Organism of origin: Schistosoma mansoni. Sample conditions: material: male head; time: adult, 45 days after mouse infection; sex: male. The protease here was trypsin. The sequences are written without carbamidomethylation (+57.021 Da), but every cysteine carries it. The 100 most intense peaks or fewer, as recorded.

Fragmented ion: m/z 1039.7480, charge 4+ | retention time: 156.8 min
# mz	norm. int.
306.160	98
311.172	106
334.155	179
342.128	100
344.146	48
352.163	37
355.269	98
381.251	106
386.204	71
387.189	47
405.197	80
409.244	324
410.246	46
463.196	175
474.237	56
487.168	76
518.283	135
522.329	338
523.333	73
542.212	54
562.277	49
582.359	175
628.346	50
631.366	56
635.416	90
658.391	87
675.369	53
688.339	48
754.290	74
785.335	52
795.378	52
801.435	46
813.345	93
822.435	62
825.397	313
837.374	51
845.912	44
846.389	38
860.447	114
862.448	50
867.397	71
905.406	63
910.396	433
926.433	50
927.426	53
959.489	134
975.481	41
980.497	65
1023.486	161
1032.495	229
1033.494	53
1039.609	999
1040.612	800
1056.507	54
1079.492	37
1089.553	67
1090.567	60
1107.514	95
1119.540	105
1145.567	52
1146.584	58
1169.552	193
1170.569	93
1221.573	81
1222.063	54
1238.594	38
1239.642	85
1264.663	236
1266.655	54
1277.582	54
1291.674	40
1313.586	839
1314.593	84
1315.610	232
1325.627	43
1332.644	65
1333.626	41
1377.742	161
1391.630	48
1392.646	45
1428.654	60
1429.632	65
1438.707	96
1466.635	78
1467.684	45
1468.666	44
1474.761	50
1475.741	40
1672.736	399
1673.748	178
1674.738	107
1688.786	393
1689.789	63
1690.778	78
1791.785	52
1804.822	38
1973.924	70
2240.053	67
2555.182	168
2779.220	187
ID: KLLPPPTCIEDIPEDAESVELHPFDPEFDHQQQER
Certainty: 90%
PTMs: only the fixed ones; Formula: C183H275N47O62S; Calculated mass: 4154.9531 Da; Cleavages seen: 8 of 34; Taxon: Schistosoma mansoni; Order taken from the database: K1-L3, P4-D11, P13-L21, P23-D25, P26-D29, Q31-R35
Peak annotations: 688.339 y5, 825.397 y6, 1313.586 y10, 1672.736 y13, 905.406 y14++, 2779.220 y23, 355.269 b3, 1264.663 b11, 1377.742 b12, 1791.785 y14-H2O, 342.128 int. PED, 387.189 int. AESV, 542.212 int. PEDAE, 1314.593 y10 isotope, 1673.748 y13 isotope, 1674.738 y13 2nd isotope
Probably mixed in: FWEVISDEHGIDPTGTYHGDSDLQLER/3 at m/z 1039.48, with 334.155 b2, 463.196 b3, 658.391 y5, 860.447 y7, 975.481 y8, 1032.495 y9, 1169.552 y10, 1688.786 y15, 1973.924 y18